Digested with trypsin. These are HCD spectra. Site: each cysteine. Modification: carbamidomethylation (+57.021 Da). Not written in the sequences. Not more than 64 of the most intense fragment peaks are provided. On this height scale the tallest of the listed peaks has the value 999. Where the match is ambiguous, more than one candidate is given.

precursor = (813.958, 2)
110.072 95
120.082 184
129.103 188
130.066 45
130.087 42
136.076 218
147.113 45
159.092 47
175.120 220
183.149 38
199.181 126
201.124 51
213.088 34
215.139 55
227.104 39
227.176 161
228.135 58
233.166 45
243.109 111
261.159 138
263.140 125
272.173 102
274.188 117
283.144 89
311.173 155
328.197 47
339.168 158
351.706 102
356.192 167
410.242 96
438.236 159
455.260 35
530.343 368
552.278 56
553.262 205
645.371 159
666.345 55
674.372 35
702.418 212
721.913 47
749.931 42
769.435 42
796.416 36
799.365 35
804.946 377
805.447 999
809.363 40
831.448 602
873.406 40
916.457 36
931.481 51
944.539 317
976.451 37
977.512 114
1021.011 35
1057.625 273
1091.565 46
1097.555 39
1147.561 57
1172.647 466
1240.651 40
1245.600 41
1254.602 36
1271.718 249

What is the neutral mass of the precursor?
Applying (m/z − 1.00728) × 2 yields 1625.901 Da.

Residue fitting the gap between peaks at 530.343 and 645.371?
Measured gap 115.028 versus residue mass 115.027: a match to aspartate (D).

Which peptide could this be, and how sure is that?
QGGLVDLLWDGGLKR
Match confidence: confident, 99%

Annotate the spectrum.
y1 175.120
y5 530.343
y6 645.371
y7 831.448
y8 944.539
y9 1057.625
y10 1172.647
y11 1271.718
y14(2+) 749.931
b3 243.109
b4 356.192
b5 455.260
b10 1097.555
b4-NH3 339.168
b5-NH3 438.236
b6-H2O 552.278
b6-NH3 553.262
b7-NH3 666.345
a4 328.197
p-H2O(2+) 804.946
p-NH3(2+) 805.447
internal LL-CO 199.181
internal LL 227.176
internal GGL 228.135
immonium W 159.092

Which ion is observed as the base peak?
What appears at m/z 805.447 is p-NH3(2+), namely the whole peptide after loss of ammonia.